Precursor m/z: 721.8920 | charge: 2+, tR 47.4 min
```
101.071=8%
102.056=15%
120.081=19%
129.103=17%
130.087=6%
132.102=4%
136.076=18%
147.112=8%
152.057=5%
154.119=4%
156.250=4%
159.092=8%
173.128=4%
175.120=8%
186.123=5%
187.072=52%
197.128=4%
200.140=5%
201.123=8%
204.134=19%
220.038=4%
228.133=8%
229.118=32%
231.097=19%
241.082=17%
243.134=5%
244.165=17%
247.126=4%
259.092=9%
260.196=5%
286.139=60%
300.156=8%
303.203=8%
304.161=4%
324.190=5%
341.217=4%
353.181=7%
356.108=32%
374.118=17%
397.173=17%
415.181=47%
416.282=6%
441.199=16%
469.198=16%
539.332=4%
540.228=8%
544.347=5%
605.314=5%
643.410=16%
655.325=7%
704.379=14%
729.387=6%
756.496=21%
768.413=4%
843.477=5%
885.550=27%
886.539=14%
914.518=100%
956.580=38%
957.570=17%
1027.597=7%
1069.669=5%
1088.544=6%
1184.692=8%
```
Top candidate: EEDLAEIVQLVGK
Posterior probability: 0.99
Modified residues: none | Chemical formula: C63H107N15O23 | Theoretical neutral mass: 1441.7664 Da | Share of listed intensity explained: 38% | Species: Homo sapiens | Measured neutral mass: 1441.769 Da | Order taken from the database: none
Annotated peaks: imm. Q = 101.071, a1+ = 102.056, y1-H2O+ = 129.103, y1-NH3+ = 130.087, y1+ = 147.112, y2-H2O+ = 186.123, y2+ = 204.134, a2+ = 231.097, b2-H2O+ = 241.082, b2+ = 259.092, int. DLA = 300.156, y3+ = 303.203, int. IVQ = 341.217, b3-H2O+ = 356.108, b3+ = 374.118, y4+ = 416.282, b4-H2O+ = 469.198, b5-H2O+ = 540.228, y5+ = 544.347, y6+ = 643.410, y7+ = 756.496, y8+ = 885.550, y9+ = 956.580, y10+ = 1069.669, y11+ = 1184.692

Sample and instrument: Sampled organism(s): Homo sapiens. Conditions of this sample: run type: fraction series; strain: Hep3B; material: cells; health: hepatocellular carcinoma; method: Q Exactive, data-dependent LC-MS/MS; fraction: fraction 2. Method used for fragmentation: HCD.